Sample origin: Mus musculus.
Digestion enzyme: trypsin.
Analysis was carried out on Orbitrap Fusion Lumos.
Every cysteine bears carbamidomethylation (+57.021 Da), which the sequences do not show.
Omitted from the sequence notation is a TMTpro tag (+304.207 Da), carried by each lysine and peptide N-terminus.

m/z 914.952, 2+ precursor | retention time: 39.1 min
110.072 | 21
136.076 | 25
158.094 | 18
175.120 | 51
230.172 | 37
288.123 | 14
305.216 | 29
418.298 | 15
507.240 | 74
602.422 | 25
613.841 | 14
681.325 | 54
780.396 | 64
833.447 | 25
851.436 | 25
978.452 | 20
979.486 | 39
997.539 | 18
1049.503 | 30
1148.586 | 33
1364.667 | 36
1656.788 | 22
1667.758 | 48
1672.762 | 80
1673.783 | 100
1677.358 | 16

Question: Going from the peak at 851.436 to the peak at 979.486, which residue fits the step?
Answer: A residue mass of 128.059, that of glutamine (Q), matches the observed gap of 128.050.

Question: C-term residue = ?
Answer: Arginine, symbol R.

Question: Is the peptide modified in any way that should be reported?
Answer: Nope.

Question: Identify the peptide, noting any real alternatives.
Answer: CSEVAQLTEGMSGR (near certain, 99%)

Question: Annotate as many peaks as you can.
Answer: 175.12 [y1]; 507.24 [y5]; 1049.50 [y10]; 1148.59 [y11]; 1364.67 [y13]; 681.33 [b3]; 780.40 [b4]; 851.44 [b5]; 979.49 [b6]; 158.09 [y1-NH3]; 288.12 [internal TEG]; 305.22 [whole tag]

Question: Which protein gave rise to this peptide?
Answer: ATPase family AAA domain-containing protein 3A (Atad3a, Q925I1), residues 514 to 527.

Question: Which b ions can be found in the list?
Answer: b3, b4, b5 and b6.

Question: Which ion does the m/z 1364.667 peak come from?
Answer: The signal at m/z 1364.667 is annotated y13: the last 13 residues (SEVAQLTEGMSGR), charge 1+.